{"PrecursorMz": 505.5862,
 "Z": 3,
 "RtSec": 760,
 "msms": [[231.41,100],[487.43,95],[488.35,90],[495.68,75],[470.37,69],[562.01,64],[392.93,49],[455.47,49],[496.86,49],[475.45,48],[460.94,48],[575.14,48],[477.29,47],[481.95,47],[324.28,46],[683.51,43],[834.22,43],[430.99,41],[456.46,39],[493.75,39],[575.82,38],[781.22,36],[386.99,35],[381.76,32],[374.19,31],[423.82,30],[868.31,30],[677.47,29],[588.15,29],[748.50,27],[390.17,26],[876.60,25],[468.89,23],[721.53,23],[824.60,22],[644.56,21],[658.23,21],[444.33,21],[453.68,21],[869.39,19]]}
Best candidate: (pyro)-QALAKEEDADSKAR (confident)
Mods: cyclisation to pyroglutamate on the N-terminus | Formula: C62H103N19O25 | Monoisotopic mass: 1513.7372 Da | Precursor mass error: -0.3 ppm | Intensity explained: 20% | Bonds covered: 7 of 13 | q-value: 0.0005 | Protein: Chaperone protein ClpB (clpB, B2UQD4) | Protein positions: 426-439 | Organism: Akkermansia muciniphila
Peak labels: 470.37 (b9++), 460.94 (y4), 575.14 (y10++), 381.76 (y7++), 374.19 (y3), 423.82 (b12+++), 868.31 (b8), 658.23 (y12-NH3++ or y12-H2O++), 869.39 (b8 iso1)

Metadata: Sample: Akkermansia muciniphila ATCC BAA-835. The study asks whether Akkermansia muciniphila can grow on human milk and degrade human milk oligosaccharides using its mucin-degrading enzymes. Label-free proteomics compared cells grown in basal medium with purified mucin (15 h) against cells grown with 10% human milk (48 h), with 4 biological replicates each and each gel lane cut into three slices. Conditions of this sample: strain: Muc T (ATCC BAA-835); material: cells; genotype: wild type; medium: basal medium with 0.5% purified mucin; time: 15 h. The protease used was trypsin. Spectra were acquired by CID fragmentation; the instrument was LTQ Orbitrap. Expect fragment mass errors of up to 0.5 m/z.